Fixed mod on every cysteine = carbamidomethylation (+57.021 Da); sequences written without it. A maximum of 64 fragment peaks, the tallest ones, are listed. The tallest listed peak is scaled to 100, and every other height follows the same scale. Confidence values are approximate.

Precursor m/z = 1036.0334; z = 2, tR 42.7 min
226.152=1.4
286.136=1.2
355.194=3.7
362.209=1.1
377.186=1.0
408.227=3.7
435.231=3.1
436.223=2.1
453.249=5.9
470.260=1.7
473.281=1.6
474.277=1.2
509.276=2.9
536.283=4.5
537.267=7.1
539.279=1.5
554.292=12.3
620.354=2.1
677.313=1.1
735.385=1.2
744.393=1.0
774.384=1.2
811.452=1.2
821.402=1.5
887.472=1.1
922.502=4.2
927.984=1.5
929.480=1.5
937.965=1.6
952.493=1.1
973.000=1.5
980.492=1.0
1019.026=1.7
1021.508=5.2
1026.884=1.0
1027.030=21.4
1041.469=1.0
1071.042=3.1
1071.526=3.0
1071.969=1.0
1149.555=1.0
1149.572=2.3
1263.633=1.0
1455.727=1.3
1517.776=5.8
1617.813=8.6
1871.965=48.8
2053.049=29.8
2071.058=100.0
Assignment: QAPGVTPSALQEASNFLNAR
Certainty: 0.90
PTMs: none
Formula: C89H143N27O30
Monoisotopic mass: 2070.0494 Da
Precursor mass error: +1.4 ppm
Bond coverage: 7 of 19
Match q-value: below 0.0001
Source protein: Heat-inducible transcription repressor HrcA (hrcA, B8GXP3)
Residues: 179-198
Taxon: Caulobacter vibrioides
Precursor neutral mass: 2070.052 Da
Matched peaks:
473.28: y4
620.35: y5
1021.51: y9
1149.57: y10
1517.78: y14
1871.97: y18
453.25: b5
554.29: b6
922.50: b10
927.98: y18-NH3++
435.23: b5-H2O
436.22: b5-NH3
536.28: b6-H2O
537.27: b6-NH3
1027.03: prec-H2O++
2071.06: prec

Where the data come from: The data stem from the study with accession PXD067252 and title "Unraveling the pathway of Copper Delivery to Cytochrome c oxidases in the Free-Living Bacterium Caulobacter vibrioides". Source organism: Caulobacter vibrioides NA1000. Sample details: strain: NA1000; material: whole cells. enzyme=trypsin. The data come from timsTOF Pro.